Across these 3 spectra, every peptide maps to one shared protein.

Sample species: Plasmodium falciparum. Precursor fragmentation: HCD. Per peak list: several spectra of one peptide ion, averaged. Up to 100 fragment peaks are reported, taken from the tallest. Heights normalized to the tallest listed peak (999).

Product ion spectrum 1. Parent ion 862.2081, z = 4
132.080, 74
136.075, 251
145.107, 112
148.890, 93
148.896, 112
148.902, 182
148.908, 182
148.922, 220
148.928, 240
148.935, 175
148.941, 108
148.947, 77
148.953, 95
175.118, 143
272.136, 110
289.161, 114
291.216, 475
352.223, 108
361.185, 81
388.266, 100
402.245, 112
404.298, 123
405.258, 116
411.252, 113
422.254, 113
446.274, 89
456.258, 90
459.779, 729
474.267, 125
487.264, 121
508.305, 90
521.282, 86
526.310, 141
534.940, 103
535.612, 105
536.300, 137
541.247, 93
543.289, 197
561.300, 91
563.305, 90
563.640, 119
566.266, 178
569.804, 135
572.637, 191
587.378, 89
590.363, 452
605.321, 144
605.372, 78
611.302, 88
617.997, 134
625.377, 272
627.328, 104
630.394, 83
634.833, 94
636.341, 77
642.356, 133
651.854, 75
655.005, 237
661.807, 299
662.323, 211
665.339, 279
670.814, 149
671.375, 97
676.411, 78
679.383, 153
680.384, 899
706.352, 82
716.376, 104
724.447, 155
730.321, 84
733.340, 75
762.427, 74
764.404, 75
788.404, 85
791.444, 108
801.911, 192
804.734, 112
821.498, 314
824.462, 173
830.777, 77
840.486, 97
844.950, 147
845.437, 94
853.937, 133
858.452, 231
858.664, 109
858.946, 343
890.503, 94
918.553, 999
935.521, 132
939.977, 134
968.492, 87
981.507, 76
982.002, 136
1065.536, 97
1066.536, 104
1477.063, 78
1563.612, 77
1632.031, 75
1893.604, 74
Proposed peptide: [+144.1021]-GSYNVVHK[+144.1021]EEGNLYTSQFSVPPVVLTHR
Conf.: very strong
Fragment annotation: {"175.118": "y1", "526.310": "y4", "625.377": "y5", "724.447": "y6", "821.498": "y7", "411.252": "y7++", "918.553": "y8", "459.779": "y8++", "289.161": "b2", "566.266": "b4", "665.339": "b5", "764.404": "b6", "651.854": "b9++", "716.376": "b10++", "801.911": "b12++", "534.940": "b12+++", "858.452": "b13++", "572.637": "b13+++", "939.977": "b14++", "508.305": "y4-H2O", "402.245": "y7-H2O++", "981.507": "b15-H2O++", "982.002": "b15-NH3++", "136.075": "immonium Y", "145.107": "whole tag", "858.946": "b13++ isotope"}

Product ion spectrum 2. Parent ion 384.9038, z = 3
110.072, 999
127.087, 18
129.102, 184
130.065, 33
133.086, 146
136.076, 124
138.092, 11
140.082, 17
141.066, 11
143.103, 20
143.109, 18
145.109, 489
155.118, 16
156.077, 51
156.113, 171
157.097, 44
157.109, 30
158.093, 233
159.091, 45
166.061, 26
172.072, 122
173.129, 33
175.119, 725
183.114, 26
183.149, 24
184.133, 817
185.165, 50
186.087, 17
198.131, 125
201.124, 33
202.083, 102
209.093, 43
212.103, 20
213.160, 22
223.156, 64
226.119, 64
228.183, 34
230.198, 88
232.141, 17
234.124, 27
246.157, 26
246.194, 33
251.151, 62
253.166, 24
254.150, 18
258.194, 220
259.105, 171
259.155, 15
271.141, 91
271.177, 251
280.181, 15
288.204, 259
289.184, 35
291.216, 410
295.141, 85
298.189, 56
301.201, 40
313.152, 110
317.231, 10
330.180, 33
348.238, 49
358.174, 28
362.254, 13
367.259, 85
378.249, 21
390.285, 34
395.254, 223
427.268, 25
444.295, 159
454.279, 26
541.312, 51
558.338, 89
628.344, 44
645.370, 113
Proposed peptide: [+144.1021]-IHISNGVLR
Conf.: very strong
Fragment annotation: {"175.119": "y1", "288.204": "y2", "444.295": "y4", "558.338": "y5", "645.370": "y6", "258.194": "b1", "395.254": "b2", "198.131": "b2++", "298.189": "b4++", "157.109": "y1-H2O", "158.093": "y1-NH3", "271.177": "y2-NH3", "427.268": "y4-NH3", "541.312": "y5-NH3", "628.344": "y6-NH3", "289.184": "b4-H2O++", "230.198": "a1", "367.259": "a2", "129.102": "internal-GV-CO", "157.097": "internal-GV", "172.072": "internal-NG", "173.129": "internal-IS-CO", "183.114": "internal-IS-H2O", "185.165": "internal-VL-CO", "201.124": "internal-IS", "202.083": "internal-SN", "213.160": "internal-VL", "223.156": "internal-HI-CO", "251.151": "internal-HI", "259.105": "internal-SNG", "271.141": "internal-NGV", "358.174": "internal-SNGV", "110.072": "immonium H", "145.109": "whole tag"}

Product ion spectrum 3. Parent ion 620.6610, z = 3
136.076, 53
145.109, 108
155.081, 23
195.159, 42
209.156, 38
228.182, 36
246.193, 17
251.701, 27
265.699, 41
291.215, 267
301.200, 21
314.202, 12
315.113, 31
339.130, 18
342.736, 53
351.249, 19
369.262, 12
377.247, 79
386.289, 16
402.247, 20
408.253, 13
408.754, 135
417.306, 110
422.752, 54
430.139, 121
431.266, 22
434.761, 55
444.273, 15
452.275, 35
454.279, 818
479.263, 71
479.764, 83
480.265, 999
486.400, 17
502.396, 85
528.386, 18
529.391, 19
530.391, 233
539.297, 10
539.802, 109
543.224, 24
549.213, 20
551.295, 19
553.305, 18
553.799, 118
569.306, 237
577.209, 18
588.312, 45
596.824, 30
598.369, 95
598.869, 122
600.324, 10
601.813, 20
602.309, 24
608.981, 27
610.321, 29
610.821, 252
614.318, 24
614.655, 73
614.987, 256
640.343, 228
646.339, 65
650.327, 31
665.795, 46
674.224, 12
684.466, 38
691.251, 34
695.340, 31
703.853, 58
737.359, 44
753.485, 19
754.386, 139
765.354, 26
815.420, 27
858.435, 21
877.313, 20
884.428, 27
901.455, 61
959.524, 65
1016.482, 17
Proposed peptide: [+144.1021]-K[+144.1021]IPGC[+57.0215]DFNADYK[+144.1021]
Conf.: very strong
Fragment annotation: {"291.215": "y1", "454.279": "y2", "569.306": "y3", "640.343": "y4", "754.386": "y5", "901.455": "y6", "1016.482": "y7", "665.795": "y10++", "417.306": "b1", "209.156": "b1++", "530.391": "b2", "265.699": "b2++", "684.466": "b4", "342.736": "b4++", "422.752": "b5++", "959.524": "b6", "480.265": "b6++", "553.799": "b7++", "610.821": "b8++", "646.339": "b9++", "703.853": "b10++", "551.295": "y3-H2O", "737.359": "y5-NH3", "884.428": "y6-NH3", "601.813": "b8-H2O++", "602.309": "b8-NH3++", "695.340": "b10-NH3++", "502.396": "a2", "614.655": "prec-H2O+++", "614.987": "prec-NH3+++", "155.081": "internal-PG", "315.113": "internal-PGC[+57.0215]", "430.139": "internal-PGC[+57.0215]D", "577.209": "internal-PGC[+57.0215]DF", "691.251": "internal-PGC[+57.0215]DFN", "136.076": "immonium Y", "145.109": "whole tag"}

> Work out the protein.
Merozoite surface protein P38 (PFS38, Q8I423).

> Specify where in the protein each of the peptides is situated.
GSYNVVHKEEGNLYTSQFSVPPVVLTHR (96-123), IHISNGVLR (144-152), KIPGCDFNADYK (153-164).

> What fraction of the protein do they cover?
Together they cover 49 out of 349 residues (14%).